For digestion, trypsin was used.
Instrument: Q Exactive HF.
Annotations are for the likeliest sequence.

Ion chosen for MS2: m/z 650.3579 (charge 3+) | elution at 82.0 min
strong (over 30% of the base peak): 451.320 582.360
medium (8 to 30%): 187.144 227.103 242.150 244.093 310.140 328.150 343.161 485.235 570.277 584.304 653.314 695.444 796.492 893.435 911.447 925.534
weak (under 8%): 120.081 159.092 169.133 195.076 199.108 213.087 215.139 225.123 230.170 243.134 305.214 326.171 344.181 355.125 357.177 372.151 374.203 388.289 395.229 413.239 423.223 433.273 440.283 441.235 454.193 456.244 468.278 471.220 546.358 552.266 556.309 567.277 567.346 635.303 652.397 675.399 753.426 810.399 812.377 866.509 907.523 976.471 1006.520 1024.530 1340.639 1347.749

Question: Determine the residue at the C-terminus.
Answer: Lysine (K)

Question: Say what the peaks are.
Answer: 582.360 (y2+) | 451.320 (y1+) | 584.304 (b5+) | 695.444 (y3+) | 796.492 (y4+) | 328.150 (PET internal) | 310.140 (PET-H2O internal) | 244.093 (QD internal) | 187.144 (TI-CO internal) | 893.435 (b8-H2O+) | 242.150 (b2+) | 911.447 (b8+) | 485.235 (b4+) | 925.534 (y5+) | 570.277 (PETIE internal) | 227.103 (PE internal) | 343.161 (DQV internal) | 305.214 (cleaved tag) | 215.139 (TI internal) | 556.309 (a5+) | 326.171 (VPE internal) | 907.523 (y5-H2O+) | 567.277 (b5-NH3+) | 357.177 (b3+) | 441.235 (PETI internal) | 471.220 (QDQV internal) | 372.151 (QDQ internal) | 1006.520 (b9-H2O+) | 810.399 (b7+) | 225.123 (b2-NH3+) | 199.108 (PE-CO internal) | 344.181 (ETI internal) | 1347.749 (y9-H2O+) | 1024.530 (b9+) | 243.134 (IE internal)

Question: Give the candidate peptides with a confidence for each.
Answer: LQDQVPETIETLMK(+304.21) (prob. 0.99)

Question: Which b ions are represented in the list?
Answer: b2, b3, b4, b5, b7, b8 and b9.

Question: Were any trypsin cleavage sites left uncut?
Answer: Zero missed sites.

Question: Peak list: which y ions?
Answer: y1, y2, y3, y4 and y5.

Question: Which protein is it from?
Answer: Phospholipid-transporting ATPase (Atp8a1, A6JDA0), residues 648 to 661.